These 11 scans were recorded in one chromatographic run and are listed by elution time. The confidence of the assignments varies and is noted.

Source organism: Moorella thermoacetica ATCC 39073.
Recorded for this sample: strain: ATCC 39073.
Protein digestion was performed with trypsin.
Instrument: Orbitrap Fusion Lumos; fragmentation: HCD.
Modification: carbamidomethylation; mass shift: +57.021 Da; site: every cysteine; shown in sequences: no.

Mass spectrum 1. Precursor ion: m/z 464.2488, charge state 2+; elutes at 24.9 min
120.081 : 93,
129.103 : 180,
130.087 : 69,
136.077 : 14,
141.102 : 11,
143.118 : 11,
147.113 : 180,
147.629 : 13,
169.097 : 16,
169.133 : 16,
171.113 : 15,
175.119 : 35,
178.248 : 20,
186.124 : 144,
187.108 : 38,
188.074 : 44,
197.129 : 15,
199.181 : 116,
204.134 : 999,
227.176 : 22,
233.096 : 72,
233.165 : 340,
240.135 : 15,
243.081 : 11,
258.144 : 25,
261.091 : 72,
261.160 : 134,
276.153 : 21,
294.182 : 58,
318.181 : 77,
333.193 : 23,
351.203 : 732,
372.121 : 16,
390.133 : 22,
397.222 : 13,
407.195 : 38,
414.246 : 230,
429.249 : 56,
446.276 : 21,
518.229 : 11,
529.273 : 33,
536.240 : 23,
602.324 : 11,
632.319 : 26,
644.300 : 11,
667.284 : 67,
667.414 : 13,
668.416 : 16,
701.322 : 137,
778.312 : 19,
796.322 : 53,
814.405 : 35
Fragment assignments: y4 = 414.246, y7 = 701.322, a2 = 199.181, y1 = 175.119, y8 = 814.405, y5 = 529.273, b2 = 227.176, y4-NH3 = 397.222, y6 = 644.300
Interpretation: LLGDDPAAR
Probability: 90%
Mods: none
Bond coverage: 6 of 8
Residues whose order the peaks leave open: P6-A8
Likely interfering peptide: MEMEMEK [z=2] - y1 = 147.113, b2 = 261.091, y3 = 407.195, y4 = 536.240, y5 = 667.284, y6 = 796.322

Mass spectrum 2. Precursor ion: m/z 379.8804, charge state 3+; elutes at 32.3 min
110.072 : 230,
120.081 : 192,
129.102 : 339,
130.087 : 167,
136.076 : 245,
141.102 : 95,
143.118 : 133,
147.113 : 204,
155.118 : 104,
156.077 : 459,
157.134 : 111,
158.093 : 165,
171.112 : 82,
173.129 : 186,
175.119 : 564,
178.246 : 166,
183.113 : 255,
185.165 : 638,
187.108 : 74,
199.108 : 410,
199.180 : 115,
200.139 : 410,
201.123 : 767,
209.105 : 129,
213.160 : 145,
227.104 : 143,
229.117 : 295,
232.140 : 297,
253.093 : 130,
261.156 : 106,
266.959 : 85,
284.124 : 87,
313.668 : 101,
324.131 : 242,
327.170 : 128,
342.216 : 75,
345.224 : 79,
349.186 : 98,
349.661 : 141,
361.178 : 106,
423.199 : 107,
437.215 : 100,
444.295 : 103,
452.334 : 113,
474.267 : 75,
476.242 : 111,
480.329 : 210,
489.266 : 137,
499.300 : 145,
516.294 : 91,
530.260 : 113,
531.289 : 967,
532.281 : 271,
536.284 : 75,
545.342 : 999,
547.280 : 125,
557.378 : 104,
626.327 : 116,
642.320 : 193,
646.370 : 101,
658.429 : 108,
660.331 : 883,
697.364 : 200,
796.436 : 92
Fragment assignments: a2 = 201.123, y1-H2O = 129.102, b2 = 229.117, immonium H = 110.072, y1 = 147.113, y6 = 697.364, y1-NH3 = 130.087, y4 = 489.266, y5 = 626.327, y2 = 261.156, y5²⁺ = 313.668, y6²⁺ = 349.186, y7 = 796.436
Interpretation: LDLVAHDINK
Probability: 99%
Mods: none
Bond coverage: 7 of 9
Residues whose order the peaks leave open: L1-D2, D7-I8

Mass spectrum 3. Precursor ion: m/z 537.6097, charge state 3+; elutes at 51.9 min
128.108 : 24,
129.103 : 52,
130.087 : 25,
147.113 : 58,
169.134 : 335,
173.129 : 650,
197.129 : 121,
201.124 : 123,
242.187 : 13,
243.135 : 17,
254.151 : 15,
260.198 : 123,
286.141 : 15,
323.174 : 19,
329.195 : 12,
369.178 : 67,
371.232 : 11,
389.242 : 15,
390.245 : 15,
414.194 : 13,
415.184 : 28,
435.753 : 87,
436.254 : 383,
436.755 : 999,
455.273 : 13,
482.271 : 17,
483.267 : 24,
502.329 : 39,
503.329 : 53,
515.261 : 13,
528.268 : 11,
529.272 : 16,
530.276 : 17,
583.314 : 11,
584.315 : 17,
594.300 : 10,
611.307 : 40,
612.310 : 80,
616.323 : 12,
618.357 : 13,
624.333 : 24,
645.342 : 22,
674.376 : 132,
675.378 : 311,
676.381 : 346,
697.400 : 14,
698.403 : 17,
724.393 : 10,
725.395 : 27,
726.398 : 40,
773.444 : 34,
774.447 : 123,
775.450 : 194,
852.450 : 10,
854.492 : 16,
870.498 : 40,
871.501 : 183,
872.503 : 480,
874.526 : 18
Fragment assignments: b5 = 624.333, y5 = 645.342, y5²⁺ = 323.174, y4-H2O = 530.276, b3 = 414.194, b7 = 852.450
Interpretation: RPCPLIDNPEMLR
Probability: 90%
Mods: only the fixed ones
Bond coverage: 4 of 12
Residues whose order the peaks leave open: R1-C3, P4-L5, I6-D7, P9-R13

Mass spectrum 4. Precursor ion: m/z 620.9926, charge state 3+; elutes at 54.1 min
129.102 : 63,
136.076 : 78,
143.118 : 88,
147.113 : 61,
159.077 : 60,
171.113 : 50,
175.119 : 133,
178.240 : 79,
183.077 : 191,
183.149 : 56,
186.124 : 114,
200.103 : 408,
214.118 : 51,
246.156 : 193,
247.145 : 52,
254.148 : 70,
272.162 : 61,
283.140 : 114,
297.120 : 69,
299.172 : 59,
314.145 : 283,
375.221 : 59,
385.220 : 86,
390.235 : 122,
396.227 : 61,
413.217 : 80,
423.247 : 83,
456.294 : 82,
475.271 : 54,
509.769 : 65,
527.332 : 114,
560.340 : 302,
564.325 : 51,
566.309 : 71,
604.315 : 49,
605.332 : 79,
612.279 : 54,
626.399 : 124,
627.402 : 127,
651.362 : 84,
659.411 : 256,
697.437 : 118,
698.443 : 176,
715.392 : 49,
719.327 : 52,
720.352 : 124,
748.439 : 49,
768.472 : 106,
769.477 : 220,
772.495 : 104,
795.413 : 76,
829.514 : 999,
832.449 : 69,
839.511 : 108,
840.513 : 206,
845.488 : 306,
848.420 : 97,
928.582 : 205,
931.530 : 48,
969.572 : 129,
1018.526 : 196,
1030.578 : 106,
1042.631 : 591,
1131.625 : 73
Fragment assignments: y9 = 1018.526, y1 = 175.119, y6 = 720.352, y7 = 848.420, y12²⁺ = 651.362, y5 = 605.332, y14²⁺ = 795.413, y10 = 1131.625, y10²⁺ = 566.309, b3-H2O = 254.148, y9²⁺ = 509.769, b3 = 272.162, b2 = 159.077, y13²⁺ = 715.392
Interpretation: ASLCQGLIGLQDTSNKR
Probability: 90%
Mods: only the fixed ones
Bond coverage: 10 of 16
Residues whose order the peaks leave open: A1-S2, G6-L7, G9-L10, T13-K16
Likely interfering peptide: TGLEAAAVAPLAR [z=2] - y2 = 246.156, y4 = 456.294, y5 = 527.332, y6 = 626.399, y7 = 697.437, y8 = 768.472, y9 = 839.511

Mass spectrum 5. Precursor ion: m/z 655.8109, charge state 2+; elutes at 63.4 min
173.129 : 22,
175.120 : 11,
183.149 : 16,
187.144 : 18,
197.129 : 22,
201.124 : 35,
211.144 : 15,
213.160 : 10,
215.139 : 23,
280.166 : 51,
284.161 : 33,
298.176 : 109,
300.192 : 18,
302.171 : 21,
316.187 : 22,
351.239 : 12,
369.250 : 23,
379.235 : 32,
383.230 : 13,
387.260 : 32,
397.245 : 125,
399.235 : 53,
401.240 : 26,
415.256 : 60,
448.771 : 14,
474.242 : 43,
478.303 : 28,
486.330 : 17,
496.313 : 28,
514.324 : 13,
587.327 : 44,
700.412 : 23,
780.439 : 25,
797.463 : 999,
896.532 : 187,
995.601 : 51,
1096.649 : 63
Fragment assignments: y1 = 175.120
Interpretation: FSDNGSLASWAR
Probability: 60%
Likely interfering peptide: LTTVVPIIGGGQR [z=2] - b2 = 215.139, b3 = 316.187, b4 = 415.256, y5 = 474.242, b5 = 514.324, y6 = 587.327, y7 = 700.412, y8 = 797.463, y9 = 896.532, y10 = 995.601, y11 = 1096.649

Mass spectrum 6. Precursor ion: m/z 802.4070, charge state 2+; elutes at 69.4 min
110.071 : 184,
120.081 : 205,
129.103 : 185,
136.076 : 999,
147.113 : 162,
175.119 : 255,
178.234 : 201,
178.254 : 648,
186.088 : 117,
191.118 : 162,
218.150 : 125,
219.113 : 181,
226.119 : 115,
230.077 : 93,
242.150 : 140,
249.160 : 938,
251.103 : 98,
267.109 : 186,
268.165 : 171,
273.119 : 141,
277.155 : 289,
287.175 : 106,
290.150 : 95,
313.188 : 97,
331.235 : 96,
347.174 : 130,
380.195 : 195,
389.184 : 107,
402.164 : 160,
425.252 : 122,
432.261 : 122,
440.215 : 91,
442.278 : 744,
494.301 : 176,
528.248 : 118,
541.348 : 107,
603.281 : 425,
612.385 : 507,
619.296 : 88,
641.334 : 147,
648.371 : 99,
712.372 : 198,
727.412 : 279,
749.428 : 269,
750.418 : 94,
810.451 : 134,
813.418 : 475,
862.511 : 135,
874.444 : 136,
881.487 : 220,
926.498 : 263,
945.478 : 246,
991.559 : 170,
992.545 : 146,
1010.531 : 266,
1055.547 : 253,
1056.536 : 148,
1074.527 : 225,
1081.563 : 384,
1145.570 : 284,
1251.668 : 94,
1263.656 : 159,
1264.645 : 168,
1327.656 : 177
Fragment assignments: immonium Y = 136.076, a2 = 249.160, y7 = 813.418, b2 = 277.155, y8 = 926.498, y9 = 1055.547, b9-H2O = 945.478, y6 = 712.372, y1-H2O = 129.103, y12 = 1327.656, y4 = 494.301, y1 = 147.113, int SGQE = 402.164, y12-CH4SO = 1263.656, y5 = 641.334, int SGQ = 273.119, y2 = 218.150, y6-CH4SO = 648.371, y3 = 331.235
Interpretation: LYSGQEITAM[Oxidation]YLAK
Probability: 99%
Mods: oxidation on M10
Bond coverage: 10 of 13
Residues whose order the peaks leave open: L1-Y2, S3-Q5
Likely interfering peptide: FAAGLAEAM[Oxidation]DAVPGIR [z=2] - y1 = 175.119, b2 = 219.113, b3 = 290.150, b4 = 347.174, y4 = 442.278, y5 = 541.348, y6 = 612.385, y7 = 727.412, y8 = 874.444, y10 = 1074.527, y11 = 1145.570

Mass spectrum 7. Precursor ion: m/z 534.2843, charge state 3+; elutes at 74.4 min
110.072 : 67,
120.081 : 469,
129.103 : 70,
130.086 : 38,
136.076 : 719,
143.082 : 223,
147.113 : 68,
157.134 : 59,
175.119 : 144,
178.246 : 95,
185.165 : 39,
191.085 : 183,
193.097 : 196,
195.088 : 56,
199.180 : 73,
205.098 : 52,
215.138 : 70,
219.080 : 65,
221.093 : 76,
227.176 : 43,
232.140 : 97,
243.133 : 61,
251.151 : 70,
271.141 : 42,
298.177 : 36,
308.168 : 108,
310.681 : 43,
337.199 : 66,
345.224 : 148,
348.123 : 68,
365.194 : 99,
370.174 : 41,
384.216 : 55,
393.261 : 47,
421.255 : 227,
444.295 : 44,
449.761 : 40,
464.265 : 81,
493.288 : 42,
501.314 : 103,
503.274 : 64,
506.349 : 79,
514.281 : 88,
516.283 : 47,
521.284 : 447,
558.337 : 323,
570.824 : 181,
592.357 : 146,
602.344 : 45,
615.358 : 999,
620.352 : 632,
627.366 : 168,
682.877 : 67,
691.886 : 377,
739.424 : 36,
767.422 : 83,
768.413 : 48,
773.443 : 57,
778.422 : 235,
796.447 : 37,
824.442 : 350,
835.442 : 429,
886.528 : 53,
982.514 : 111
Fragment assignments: y11²⁺ = 691.886, a2 = 191.085, y9²⁺ = 570.824, y10²⁺ = 627.366, y1 = 175.119, y8²⁺ = 514.281, b3 = 348.123, y11-H2O²⁺ = 682.877, b2 = 219.080, y7²⁺ = 449.761
Interpretation: SMEIIEELEPVRR
Probability: 90%
Mods: none
Bond coverage: 6 of 12
Residues whose order the peaks leave open: S1-M2, E7-R12
Likely interfering peptide: HGGIVGVFGYGGGVIGR [z=3] - b2 = 195.088, y2 = 232.140, y3 = 345.224, b4 = 365.194, y4 = 444.295, b5 = 464.265, y5 = 501.314, b6 = 521.284, y6 = 558.337, y7 = 615.358, b7 = 620.352, b8 = 767.422, y8 = 778.422, b9 = 824.442, y9 = 835.442, y10 = 982.514

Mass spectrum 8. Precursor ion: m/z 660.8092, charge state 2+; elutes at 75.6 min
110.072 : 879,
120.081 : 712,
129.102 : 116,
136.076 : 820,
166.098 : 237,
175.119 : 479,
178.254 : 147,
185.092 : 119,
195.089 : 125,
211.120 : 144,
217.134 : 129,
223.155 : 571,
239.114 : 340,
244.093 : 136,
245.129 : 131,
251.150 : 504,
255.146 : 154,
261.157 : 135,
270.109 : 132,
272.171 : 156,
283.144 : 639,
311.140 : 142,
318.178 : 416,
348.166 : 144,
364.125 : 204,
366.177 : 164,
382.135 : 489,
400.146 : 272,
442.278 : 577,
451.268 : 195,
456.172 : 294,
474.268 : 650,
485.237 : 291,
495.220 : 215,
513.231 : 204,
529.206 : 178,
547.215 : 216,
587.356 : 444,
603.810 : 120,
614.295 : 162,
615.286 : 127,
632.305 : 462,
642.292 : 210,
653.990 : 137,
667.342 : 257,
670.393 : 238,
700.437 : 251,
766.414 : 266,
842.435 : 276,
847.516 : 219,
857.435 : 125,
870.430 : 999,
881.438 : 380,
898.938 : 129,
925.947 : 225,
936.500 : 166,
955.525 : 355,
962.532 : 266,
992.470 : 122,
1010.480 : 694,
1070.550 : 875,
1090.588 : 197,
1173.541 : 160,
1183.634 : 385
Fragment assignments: immonium Y = 136.076, immonium F = 120.081, y8 = 1010.480, a2 = 283.144, y1 = 175.119, y7 = 881.438, y6 = 766.414, y5 = 667.342, y3 = 451.268, y9 = 1173.541, b2 = 311.140, y8-H2O = 992.470
Interpretation: FYEDVTDLYR
Probability: 99%
Mods: none
Bond coverage: 7 of 9
Residues whose order the peaks leave open: T6-D7, L8-Y9
Likely interfering peptide: ETGADFLIGVGGGK [z=2] - y3 = 261.157, y4 = 318.178, y6 = 474.268, y7 = 587.356, y8 = 700.437, y10 = 962.532, y12 = 1090.588

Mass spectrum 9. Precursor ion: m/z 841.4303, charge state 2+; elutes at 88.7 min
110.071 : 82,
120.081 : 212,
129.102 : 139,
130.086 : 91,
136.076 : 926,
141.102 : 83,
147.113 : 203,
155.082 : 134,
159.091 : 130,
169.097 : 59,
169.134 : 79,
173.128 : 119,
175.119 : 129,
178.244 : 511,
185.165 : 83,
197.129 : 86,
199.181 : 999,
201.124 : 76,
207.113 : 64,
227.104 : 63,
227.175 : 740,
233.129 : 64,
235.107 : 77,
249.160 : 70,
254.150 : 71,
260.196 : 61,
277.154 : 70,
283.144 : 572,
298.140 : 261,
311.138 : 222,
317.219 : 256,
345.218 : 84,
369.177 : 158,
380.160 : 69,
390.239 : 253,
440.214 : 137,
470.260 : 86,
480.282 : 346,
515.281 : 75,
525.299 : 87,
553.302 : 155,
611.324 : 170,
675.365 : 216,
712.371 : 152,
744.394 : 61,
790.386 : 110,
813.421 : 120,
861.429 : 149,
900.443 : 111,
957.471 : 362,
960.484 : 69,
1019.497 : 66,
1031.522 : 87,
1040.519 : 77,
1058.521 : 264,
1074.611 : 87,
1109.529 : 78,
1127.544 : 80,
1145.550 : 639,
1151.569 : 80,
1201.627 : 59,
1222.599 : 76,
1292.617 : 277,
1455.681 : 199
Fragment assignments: a2 = 199.181, immonium Y = 136.076, b2 = 227.175, y11 = 1145.550, int YF-CO = 283.144, y9 = 957.471, y4 = 480.282, y12 = 1292.617, y10 = 1058.521, y3 = 317.219, b3 = 390.239, int YF = 311.138, immonium F = 120.081, y1 = 147.113, y13 = 1455.681, y5 = 611.324, y6 = 712.371, y1-H2O = 129.102, y7 = 813.421, y8 = 900.443, y1-NH3 = 130.086, y11-H2O = 1127.544, y10-H2O = 1040.519, int FS = 235.107, int IY-CO = 249.160, int IY = 277.154, int FS-CO = 207.113, y2 = 260.196
Interpretation: LIYFSTGSTTMYGLK
Probability: 99%
Mods: none
Bond coverage: 13 of 14
Residues whose order the peaks leave open: none

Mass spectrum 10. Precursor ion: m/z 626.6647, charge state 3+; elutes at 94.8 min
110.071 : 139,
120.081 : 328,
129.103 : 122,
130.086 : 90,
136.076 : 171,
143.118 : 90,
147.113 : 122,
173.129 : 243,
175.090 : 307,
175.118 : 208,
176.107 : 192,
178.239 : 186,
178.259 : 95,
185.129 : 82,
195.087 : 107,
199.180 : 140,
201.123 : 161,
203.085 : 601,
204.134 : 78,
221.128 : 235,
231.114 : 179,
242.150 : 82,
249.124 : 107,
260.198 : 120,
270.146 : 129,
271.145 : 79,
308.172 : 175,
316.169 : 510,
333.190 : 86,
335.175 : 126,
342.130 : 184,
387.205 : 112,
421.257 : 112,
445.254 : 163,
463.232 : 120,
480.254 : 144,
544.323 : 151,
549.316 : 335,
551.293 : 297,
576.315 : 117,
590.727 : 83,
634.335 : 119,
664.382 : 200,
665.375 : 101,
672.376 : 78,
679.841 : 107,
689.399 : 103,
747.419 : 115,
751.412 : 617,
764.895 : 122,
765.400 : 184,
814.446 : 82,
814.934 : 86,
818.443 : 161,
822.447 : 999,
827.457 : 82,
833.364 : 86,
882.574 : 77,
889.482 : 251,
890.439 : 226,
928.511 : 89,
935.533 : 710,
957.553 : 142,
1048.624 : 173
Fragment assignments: b5 = 549.316, y8 = 889.482, b8 = 890.439, b3 = 308.172, y7 = 818.443, immonium H = 110.071, y3 = 335.175, y1-H2O = 129.103, y1 = 147.113, y4 = 463.232, y5 = 576.315, b4 = 421.257, b2 = 195.087, y6 = 689.399, y1-NH3 = 130.086, y2 = 204.134, y6-NH3 = 672.376
Interpretation: GHIIQPEDVAELLQMGK
Probability: 65%
Other possibilities: GHIIQPEDVAELIQMGK (35%)
The I/L forms fit the peaks equally well.
Likely interfering peptide: MAILASIAFGTR [z=2] - y1 = 175.118, b2 = 203.085, b3 = 316.169, y3 = 333.190, y4 = 480.254, y5 = 551.293, y6 = 664.382, y7 = 751.412, y8 = 822.447, y9 = 935.533

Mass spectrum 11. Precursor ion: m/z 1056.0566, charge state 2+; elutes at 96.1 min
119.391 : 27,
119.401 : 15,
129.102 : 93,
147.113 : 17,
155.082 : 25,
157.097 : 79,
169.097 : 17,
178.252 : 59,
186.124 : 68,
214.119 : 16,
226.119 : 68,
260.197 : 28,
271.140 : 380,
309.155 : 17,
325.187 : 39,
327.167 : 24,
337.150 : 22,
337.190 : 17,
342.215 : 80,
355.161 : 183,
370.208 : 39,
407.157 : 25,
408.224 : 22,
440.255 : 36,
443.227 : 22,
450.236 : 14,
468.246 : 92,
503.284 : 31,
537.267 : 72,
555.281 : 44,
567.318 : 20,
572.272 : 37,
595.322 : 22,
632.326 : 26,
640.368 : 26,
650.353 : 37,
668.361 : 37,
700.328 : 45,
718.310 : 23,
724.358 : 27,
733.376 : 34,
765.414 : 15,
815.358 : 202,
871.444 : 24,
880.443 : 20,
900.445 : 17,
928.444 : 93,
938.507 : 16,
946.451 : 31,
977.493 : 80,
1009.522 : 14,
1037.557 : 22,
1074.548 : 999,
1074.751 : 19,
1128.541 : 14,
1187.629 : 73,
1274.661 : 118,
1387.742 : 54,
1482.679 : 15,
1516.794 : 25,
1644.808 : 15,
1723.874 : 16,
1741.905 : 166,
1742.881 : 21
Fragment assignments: y9 = 1074.548, b3 = 271.140, int PGAE = 355.161, y16 = 1741.905, y11 = 1274.661, a2 = 129.102, int PGAEI = 468.246, a4 = 342.215, y8 = 977.493, b2 = 157.097, y10 = 1187.629, int PGA = 226.119, int VN-CO = 186.124, y12 = 1387.742, int PPFTEQ = 700.328, int PGAEIS = 555.281, b4 = 370.208, int VPGA = 325.187, int PPFTE = 572.272, y6 = 733.376, y4 = 503.284, y2 = 260.197, b8 = 724.358, y5 = 632.326, int PG = 155.082, y13 = 1516.794, y16²⁺ = 871.444, int PFTEQD = 718.310, b7 = 595.322, int PPFT = 443.227, b11 = 1037.557, y7 = 880.443, y1 = 147.113, y16-H2O = 1723.874, int VN = 214.119, b5-NH3 = 450.236
Interpretation: GVNVPGAEISLPPFTEQDIK
Probability: 99%
Mods: none
Bond coverage: 15 of 19
Residues whose order the peaks leave open: G1-V2, P5-A7, Q17-D18